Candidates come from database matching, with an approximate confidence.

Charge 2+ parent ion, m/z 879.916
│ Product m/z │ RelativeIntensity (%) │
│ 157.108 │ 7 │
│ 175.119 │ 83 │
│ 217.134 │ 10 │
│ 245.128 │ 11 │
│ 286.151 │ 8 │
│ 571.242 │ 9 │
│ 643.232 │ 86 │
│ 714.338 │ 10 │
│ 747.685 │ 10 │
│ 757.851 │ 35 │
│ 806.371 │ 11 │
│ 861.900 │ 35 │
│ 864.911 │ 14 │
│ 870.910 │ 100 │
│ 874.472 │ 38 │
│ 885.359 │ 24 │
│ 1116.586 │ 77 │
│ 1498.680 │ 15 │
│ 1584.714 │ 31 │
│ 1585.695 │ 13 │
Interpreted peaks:
y1: 175.119
y8: 874.472
y10: 1116.586
y13^2: 714.338
y14^2: 757.851
y15^2: 806.371
b2: 245.128
b6: 643.232
b8: 885.359
b15: 1584.714
y1-H2O: 157.108
y2-NH3: 286.151
a2: 217.134
prec-H2O^2: 870.910
Possible peptides:
- FPSSSDLESVQGSIQR + a sodium ion in place of a proton (+21.982 Da) (site open)	about even, 40%
Precursor neutral mass: 1757.817 Da

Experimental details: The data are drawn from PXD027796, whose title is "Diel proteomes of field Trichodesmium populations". Conditions of this sample: organism: Trichodesmium; material: colonies of mixed morphology; setting: open ocean surface, subtropical Atlantic; extract: SDS protein extract, tryptic digest. The peptides result from digestion with trypsin. The mass spectrometer was Q Exactive HF.